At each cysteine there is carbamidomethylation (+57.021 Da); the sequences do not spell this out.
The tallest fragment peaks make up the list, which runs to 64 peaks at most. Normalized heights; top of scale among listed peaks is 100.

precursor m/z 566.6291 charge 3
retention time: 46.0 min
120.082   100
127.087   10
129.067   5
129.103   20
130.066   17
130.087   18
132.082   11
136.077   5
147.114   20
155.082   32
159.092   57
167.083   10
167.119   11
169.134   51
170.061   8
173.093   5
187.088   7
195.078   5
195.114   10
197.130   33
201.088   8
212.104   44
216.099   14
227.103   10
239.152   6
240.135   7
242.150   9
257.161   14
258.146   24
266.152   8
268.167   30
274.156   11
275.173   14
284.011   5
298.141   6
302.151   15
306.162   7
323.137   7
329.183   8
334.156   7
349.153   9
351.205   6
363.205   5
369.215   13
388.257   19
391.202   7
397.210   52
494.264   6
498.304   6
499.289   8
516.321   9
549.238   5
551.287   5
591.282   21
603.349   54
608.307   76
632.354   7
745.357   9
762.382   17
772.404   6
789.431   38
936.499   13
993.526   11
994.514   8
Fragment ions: 147.114 = y(1), 275.173 = y(2), 388.257 = y(3), 516.321 = y(4), 603.349 = y(5), 789.431 = y(6), 936.499 = y(7), 993.526 = y(8), 197.130 = b(2), 268.167 = b(3), 397.210 = b(4), 494.264 = b(5), 608.307 = b(6), 762.382 = b(8), 129.103 = y(1)-H2O, 130.087 = y(1)-NH3, 257.161 = y(2)-H2O, 258.146 = y(2)-NH3, 498.304 = y(4)-H2O, 499.289 = y(4)-NH3, 772.404 = y(6)-NH3, 591.282 = b(6)-NH3, 745.357 = b(8)-NH3, 169.134 = a(2), 369.215 = a(4), 127.087 = internal PG-CO, 155.082 = internal PG, 173.093 = internal AE-CO, 201.088 = internal AE, 212.104 = internal PN, 216.099 = internal SQ, 227.103 = internal EP, 242.150 = internal QL, 298.141 = internal AEP, 302.151 = internal PGF, 306.162 = internal FW-CO, 329.183 = internal SQL, 334.156 = internal FW, 120.082 = F immonium, 159.092 = W immonium
Sequences that fit:
#1 PVAEPNPGFWSQLQK	0.99
Protein: Dual specificity phosphatase 28 (DUSP28, Q4G0W2); Protein positions: 138-152

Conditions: The biological source of the sample is Homo sapiens. The proteins had been digested by trypsin. Dissociation method: HCD.